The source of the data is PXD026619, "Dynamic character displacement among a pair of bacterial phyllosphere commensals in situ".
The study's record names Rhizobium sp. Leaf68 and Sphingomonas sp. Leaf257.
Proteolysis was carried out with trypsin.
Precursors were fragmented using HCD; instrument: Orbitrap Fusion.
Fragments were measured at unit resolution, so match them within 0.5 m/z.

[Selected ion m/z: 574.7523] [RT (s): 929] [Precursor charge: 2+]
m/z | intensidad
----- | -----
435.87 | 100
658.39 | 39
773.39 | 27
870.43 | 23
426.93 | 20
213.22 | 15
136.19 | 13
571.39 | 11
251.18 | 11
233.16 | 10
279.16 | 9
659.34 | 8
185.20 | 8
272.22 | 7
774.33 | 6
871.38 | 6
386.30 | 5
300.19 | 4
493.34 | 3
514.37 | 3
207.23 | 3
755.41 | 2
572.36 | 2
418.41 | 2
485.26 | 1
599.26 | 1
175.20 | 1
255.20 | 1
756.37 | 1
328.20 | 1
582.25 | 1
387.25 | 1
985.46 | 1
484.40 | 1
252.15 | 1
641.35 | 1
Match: YDPDSGQNPR 0.99
Monoisotopic mass: 1147.4894 Da
Error: +0.5 ppm
Cleavages seen: 9 of 9
Precursor neutral mass: 1147.490 Da
Order not shown by the fragments: none
Interpreted peaks:
175.20  y1
272.22  y2
386.30  y3
514.37  y4
571.39  y5
658.39  y6
773.39  y7
870.43  y8
435.87  y8^2
493.34  y9^2
279.16  b2
755.41  y7-H2O
426.93  y8-H2O^2
251.18  a2
387.25  y3 13C
572.36  y5 13C
659.34  y6 13C
774.33  y7 13C
871.38  y8 13C